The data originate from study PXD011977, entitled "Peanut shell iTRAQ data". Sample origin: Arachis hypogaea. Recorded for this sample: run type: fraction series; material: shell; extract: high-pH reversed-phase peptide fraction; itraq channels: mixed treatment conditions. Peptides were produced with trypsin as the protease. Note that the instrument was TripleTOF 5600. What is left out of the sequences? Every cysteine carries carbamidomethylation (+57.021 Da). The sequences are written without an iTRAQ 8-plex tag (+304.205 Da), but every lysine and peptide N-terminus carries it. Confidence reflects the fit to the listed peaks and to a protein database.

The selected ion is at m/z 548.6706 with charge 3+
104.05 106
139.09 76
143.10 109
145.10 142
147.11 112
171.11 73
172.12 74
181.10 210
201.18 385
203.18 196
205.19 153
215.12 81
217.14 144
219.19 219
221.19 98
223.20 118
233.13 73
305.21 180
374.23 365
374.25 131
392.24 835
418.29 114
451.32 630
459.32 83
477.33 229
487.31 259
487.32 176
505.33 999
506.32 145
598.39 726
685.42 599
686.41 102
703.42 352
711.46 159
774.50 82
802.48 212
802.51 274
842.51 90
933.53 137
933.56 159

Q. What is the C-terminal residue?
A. Lysine (K)

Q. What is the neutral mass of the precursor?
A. Mass (neutral) 1642.990 Da, computed as (m/z − 1.00728) × 3.

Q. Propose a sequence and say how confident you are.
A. SIPTVMIFK
Chance of being right: 99%

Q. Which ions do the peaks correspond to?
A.
  505.33 b2
  392.24 b1
  598.39 y2
  451.32 y1
  685.42 b4-H2O
  703.42 b4
  802.51 b5
  477.33 a2
  305.21 intact tag
  487.32 b2-H2O
  711.46 y3
  933.53 b6
  104.05 immonium M
  842.51 y4

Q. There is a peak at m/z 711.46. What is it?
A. m/z 711.46 is identified as y3, representing the last 3 residues (IFK), charge 1+.

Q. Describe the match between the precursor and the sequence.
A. Calc. m/z 548.6720, error -2.5 ppm.